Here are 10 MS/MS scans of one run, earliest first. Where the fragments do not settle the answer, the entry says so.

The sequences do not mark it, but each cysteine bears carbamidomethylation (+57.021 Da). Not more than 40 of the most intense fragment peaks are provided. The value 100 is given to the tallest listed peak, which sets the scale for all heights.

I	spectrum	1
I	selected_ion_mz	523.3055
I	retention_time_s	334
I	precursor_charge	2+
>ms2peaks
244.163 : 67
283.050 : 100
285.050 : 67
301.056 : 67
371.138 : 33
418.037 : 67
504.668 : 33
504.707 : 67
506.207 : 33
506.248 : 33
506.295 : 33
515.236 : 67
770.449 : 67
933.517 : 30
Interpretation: unassigned

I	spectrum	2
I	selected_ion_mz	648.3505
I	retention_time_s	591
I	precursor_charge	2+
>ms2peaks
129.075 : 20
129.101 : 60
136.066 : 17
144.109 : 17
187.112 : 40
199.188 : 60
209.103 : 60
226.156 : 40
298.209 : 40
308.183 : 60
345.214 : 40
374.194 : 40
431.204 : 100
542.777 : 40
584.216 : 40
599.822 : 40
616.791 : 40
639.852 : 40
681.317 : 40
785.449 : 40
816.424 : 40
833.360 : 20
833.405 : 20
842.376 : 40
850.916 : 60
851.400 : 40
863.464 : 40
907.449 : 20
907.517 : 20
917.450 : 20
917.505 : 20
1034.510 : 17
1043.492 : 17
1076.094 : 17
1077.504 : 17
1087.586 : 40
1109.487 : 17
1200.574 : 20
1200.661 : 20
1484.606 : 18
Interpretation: HAVATISDVGTPK [0.35]
Assigned peaks: y3 = 345.214; y9 = 917.505; y11 = 1087.586; b2 = 209.103; y1-H2O = 129.101; y2-H2O = 226.156; b11-H2O = 1034.510

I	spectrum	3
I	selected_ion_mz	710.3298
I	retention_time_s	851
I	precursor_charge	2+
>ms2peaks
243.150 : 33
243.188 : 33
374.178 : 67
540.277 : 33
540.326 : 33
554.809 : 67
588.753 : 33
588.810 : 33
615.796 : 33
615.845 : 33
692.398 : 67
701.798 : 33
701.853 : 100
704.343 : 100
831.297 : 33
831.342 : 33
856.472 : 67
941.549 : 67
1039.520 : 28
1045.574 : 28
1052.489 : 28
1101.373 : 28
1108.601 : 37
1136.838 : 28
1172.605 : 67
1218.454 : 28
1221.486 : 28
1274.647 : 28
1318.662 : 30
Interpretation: no reliable match

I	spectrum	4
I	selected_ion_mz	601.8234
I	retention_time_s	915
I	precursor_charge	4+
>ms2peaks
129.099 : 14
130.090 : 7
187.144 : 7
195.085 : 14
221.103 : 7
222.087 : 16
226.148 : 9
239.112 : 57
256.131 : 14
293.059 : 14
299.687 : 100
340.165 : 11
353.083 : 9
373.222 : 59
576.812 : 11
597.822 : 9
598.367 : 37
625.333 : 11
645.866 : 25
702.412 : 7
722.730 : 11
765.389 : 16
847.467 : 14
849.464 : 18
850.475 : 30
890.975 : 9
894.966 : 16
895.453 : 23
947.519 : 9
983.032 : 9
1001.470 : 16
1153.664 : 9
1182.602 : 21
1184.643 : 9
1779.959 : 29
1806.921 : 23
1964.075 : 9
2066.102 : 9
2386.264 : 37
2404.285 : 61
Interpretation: THTTAISSAMLHQLAKDPKPTR [0.70]; or THTTAISAAM(ox)LHKLAQDPKPTR [0.20]
Assigned peaks for the leading candidate: y3 = 373.222; y5 = 598.367; y5²⁺ = 299.687; y10 = 1153.664; y11²⁺ = 645.866; y12²⁺ = 702.412; y16 = 1779.959; y18 = 1964.075; y20³⁺ = 722.730; b2 = 239.112; b3 = 340.165; b6 = 625.333; b10 = 1001.470; b17 = 1806.921; b2-H2O = 221.103; b17-H2O²⁺ = 894.966; b17-NH3²⁺ = 895.453; p = 2404.285

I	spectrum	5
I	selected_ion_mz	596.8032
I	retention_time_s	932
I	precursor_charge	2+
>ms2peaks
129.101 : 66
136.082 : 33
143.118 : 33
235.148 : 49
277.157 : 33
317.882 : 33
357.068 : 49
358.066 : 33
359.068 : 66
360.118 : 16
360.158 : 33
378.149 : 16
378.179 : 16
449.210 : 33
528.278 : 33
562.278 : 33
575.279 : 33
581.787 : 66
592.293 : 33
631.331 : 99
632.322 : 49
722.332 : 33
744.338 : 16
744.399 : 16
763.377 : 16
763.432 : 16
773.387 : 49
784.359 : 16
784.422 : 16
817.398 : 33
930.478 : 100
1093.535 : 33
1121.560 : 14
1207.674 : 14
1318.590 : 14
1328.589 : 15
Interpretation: VYDALPQQMK [0.60]
Assigned peaks: y5 = 631.331; y6 = 744.399; y8 = 930.478; y9 = 1093.535; b4 = 449.210; b5 = 562.278; y1-H2O = 129.101; b3-H2O = 360.158; a2 = 235.148

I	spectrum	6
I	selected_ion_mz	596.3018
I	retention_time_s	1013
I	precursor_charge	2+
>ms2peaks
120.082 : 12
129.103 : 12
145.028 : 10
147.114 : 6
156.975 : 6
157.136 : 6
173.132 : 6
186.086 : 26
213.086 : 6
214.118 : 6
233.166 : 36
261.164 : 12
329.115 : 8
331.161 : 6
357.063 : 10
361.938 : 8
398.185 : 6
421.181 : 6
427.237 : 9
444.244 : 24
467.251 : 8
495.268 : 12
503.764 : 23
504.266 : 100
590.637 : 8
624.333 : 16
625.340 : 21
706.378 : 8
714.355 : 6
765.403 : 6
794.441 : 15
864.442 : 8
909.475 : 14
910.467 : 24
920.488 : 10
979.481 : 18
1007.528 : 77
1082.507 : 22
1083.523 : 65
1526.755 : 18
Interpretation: ANPDGLASFTAK [0.85]
Assigned peaks: y1 = 147.114; y6 = 624.333; y8 = 794.441; y9 = 909.475; y10²⁺ = 503.764; b2 = 186.086; y1-H2O = 129.103; imm F = 120.082

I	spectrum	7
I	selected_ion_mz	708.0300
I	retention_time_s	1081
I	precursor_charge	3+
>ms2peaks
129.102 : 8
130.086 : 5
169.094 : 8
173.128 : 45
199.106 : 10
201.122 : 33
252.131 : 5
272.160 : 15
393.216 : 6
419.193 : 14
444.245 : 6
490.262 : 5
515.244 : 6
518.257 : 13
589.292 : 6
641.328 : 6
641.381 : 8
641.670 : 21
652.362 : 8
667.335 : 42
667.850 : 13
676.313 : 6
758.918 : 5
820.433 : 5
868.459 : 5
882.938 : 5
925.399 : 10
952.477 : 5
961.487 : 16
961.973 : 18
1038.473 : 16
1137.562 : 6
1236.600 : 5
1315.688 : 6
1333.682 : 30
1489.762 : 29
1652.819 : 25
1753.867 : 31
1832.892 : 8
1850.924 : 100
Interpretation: KNGMSISLESSKALADSLDR [0.25]; or KKPTTNNSIRVGQQESGFM [0.10]
Assigned peaks for the leading candidate: y4 = 490.262; y6 = 676.313; b13 = 1333.682; b13²⁺ = 667.335; b13-H2O = 1315.688

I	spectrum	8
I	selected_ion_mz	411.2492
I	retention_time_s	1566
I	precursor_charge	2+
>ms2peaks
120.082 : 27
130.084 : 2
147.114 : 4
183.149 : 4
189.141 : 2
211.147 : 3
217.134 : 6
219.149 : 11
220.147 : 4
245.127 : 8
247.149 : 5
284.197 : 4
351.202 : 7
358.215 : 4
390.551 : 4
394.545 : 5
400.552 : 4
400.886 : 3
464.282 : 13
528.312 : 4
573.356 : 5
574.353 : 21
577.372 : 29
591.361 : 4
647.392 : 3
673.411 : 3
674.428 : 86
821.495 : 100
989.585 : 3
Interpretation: FPIIGFK [0.95]
Assigned peaks: y1 = 147.114; y3 = 351.202; y4 = 464.282; y5 = 577.372; y6 = 674.428; b2 = 245.127; b3 = 358.215; b5 = 528.312; y1-NH3 = 130.084; a2 = 217.134; p = 821.495; int(IIG) = 284.197; imm F = 120.082

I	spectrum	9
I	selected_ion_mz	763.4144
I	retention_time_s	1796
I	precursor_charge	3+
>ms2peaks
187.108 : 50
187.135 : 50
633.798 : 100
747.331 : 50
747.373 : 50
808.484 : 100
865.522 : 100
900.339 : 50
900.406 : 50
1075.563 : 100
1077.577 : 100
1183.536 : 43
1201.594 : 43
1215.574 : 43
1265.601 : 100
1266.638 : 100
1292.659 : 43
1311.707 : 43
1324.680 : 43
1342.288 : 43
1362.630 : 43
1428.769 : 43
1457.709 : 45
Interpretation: no reliable match

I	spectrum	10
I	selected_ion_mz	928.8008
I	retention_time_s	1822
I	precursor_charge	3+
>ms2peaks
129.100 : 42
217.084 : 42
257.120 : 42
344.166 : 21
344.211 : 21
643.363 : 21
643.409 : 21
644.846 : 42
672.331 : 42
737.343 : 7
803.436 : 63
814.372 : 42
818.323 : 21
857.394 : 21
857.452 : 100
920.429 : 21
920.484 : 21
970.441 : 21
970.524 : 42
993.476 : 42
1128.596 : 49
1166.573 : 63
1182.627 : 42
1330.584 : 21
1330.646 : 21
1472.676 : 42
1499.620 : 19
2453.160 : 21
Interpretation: CLQAEKGNEEIAELAGTIPVPPEYR [0.60]
Assigned peaks: y7 = 857.452; y8 = 970.524; y10 = 1128.596; b13 = 1472.676; b16²⁺ = 857.394; y11-NH3 = 1182.627

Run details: Digestion protease: trypsin. MS/MS acquired on TripleTOF 6600+.